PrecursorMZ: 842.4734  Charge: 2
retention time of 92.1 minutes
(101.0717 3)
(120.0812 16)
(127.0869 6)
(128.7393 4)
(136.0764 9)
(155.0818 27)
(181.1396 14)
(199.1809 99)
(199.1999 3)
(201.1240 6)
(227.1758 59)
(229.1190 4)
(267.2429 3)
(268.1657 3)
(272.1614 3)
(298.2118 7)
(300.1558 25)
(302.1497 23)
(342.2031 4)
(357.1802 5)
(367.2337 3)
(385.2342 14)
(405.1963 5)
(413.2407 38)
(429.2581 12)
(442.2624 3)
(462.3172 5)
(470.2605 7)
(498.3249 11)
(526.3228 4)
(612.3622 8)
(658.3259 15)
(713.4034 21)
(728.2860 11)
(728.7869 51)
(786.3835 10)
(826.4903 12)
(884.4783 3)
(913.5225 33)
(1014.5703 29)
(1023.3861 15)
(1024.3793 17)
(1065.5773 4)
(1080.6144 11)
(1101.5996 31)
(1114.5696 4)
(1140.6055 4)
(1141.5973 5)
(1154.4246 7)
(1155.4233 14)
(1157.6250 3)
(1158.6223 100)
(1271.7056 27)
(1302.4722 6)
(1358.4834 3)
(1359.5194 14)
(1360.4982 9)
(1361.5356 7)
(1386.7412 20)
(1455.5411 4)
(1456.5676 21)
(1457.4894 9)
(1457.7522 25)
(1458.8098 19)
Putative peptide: LIADLGSTSITNLGFR(+6.02) (99%)
Chemical formula: C68[13C]6H124N20O24
Share of listed intensity explained: 58%
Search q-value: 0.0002
Protein: Protein FAM3C (FAM3C, Q92520)
Protein's organism: Homo sapiens
Precursor neutral mass: 1682.932 Da
Residues whose order the peaks leave open: N12-L13, G14-F15
Matched peaks: 1158.6223 -> y11+, 199.1809 -> a2+, 227.1758 -> b2+, 413.2407 -> b4+, 913.5225 -> y8+, 1101.5996 -> y10+, 1014.5703 -> y9+, 1271.7056 -> y12+, 300.1558 -> int(IAD), 713.4034 -> y6+, 1386.7412 -> y13+, 120.0812 -> imm F, 181.1396 -> y1+, 385.2342 -> y3+, 826.4903 -> y7+, 612.3622 -> y5+, 298.2118 -> b3+, 201.1240 -> int(SI), 357.1802 -> int(ADLG), 1141.5973 -> y11-NH3+, 1140.6055 -> y11-H2O+, 526.3228 -> b5+, 229.1190 -> int(DL)

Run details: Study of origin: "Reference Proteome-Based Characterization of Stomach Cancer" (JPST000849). The biological source of the sample is Homo sapiens. Gastric cancer cell lysates mixed with a heavy SILAC-labelled reference proteome, digested, peptides fractionated, and fractions analysed by LC-MS/MS on a Q Exactive. Proteolytic enzyme: trypsin. Acquired on Q Exactive with HCD.